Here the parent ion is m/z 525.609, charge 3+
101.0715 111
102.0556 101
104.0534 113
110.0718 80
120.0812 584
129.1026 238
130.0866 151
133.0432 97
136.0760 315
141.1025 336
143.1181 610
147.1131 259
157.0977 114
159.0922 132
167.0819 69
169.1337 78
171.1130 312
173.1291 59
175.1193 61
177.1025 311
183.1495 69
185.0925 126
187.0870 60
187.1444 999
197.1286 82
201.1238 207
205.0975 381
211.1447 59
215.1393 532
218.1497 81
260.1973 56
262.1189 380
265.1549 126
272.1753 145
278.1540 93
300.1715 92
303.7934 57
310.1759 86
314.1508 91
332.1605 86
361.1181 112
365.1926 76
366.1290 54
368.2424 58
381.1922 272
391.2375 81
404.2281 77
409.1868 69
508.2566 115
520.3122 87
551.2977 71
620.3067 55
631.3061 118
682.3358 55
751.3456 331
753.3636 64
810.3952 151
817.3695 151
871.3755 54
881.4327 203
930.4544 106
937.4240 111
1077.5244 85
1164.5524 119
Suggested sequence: TIVPSFIC(+57.02)EHIMK (prob. 99%)
Formula: C71H115N17O19S2 | Calculated mass: 1573.7997 Da | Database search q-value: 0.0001 | From protein: Syntenin-1-like (LOC116303745, A0A6P8IQJ3) | Observed mass: 1573.805 Da | Order taken from the database: T1-I2, C8-H10
Marked peaks: 187.1444 [a2+], 120.0812 [imm. F], 215.1393 [b2+], 147.1131 [y1+], 129.1026 [y1-H2O+], 817.3695 [y6+], 130.0866 [y1-NH3+], 1164.5524 [y9+], 631.3061 [y10++], 104.0534 [imm. M], 930.4544 [y7+], 102.0556 [imm. E], 133.0432 [imm. C(cam)], 278.1540 [y2+], 314.1508 [internal-PSF-H2O], 332.1605 [internal-PSF], 1077.5244 [y8+], 197.1286 [b2-H2O+], 391.2375 [y3+], 110.0718 [imm. H], 409.1868 [y6++]

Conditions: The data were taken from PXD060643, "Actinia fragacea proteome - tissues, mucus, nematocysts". Sample from Actinia fragacea. Recorded for this sample: extract: SDT buffer protein extract, trypsin digest. Digestion protease: trypsin. MS/MS on Q Exactive HF, fragmentation by HCD.